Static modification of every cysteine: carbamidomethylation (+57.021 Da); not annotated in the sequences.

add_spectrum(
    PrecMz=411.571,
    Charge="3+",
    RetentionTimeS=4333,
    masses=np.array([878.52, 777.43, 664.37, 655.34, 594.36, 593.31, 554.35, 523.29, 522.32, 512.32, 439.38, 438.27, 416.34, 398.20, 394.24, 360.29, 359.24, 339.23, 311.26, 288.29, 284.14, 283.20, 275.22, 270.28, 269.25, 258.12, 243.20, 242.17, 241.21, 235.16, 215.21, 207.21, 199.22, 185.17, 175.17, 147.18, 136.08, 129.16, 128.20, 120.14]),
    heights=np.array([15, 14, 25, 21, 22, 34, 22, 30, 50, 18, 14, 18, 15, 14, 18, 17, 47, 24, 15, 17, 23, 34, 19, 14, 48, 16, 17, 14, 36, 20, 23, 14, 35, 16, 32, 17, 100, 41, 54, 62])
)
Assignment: EQVVALAYALR
Est. probability: 99%
Lower-ranked matches: n/a
Formula: C56H93N15O16
Calculated mass: 1231.6925 Da
Bond coverage: 7 of 10
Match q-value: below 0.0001
Observed mass: 1231.691 Da
Peak assignments: 136.08 Imm-Y, 522.32 y4, 359.24 y3, 593.31 y5, 175.17 y1, 339.23 b3-H2O, 288.29 y2, 258.12 b2, 777.43 y7

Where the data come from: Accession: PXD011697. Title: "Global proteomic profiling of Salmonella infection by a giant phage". The biological material was derived from Salmonella phage SPN3US. The sample: material: cells; medium: M9CA medium with glucose. Enzymatic digestion was performed using trypsin. The instrument used was Orbitrap Fusion Lumos. Fragment m/z values are accurate only to about 0.5.